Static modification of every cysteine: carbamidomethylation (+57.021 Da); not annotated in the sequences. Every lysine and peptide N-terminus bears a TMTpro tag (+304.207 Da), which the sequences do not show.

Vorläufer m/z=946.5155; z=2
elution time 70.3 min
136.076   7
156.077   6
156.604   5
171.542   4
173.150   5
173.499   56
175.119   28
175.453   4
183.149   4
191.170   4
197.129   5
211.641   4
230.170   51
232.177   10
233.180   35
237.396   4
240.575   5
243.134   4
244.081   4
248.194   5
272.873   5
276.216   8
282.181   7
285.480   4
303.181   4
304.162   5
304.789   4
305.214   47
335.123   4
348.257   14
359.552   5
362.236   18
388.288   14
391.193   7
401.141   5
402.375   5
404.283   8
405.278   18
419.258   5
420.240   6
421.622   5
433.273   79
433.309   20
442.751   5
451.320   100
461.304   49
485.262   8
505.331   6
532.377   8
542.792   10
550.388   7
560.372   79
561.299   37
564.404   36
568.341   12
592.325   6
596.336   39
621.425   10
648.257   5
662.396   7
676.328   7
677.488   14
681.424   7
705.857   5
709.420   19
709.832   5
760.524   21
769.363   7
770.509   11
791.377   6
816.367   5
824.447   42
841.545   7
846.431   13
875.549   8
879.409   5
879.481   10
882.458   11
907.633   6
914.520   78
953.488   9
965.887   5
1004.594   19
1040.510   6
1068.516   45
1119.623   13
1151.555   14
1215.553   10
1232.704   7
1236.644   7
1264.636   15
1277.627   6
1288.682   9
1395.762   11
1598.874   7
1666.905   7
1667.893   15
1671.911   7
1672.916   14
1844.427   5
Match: QYLDEDM(ox)LLK
Reliability: firm
Modifications: oxidation on M7; Chemical formula: C72[13C]14H140N14[15N]4O26S; Theoretical neutral mass: 1891.0258 Da; Error: -4.9 ppm; Protein match: Secretogranin-2 (Scg2, P10362); Position in protein: 585-594; Species: Rattus norvegicus; Precursor neutral mass: 1891.016 Da
Peak assignments:
451.320: y1
433.273: b1
914.520: precursor-CH4SO^2
305.214: intact tag
1068.516: b6
824.447: b4
596.336: b2
564.404: y2
760.524: y4-CH4SO
433.309: y1-H2O
1004.594: y6-CH4SO
709.420: b3
405.278: a1
1264.636: b8-CH4SO
1151.555: b7-CH4SO
677.488: y3
1119.623: y7-CH4SO
568.341: a2
1395.762: y9-CH4SO
1215.553: b7
953.488: b5
875.549: y5-CH4SO
136.076: Y immonium
681.424: a3
1232.704: y8-CH4SO

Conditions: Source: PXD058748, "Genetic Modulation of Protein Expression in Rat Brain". The sample under study is from Rattus norvegicus. Protein cleavage by trypsin. Setup: Orbitrap Fusion, HCD.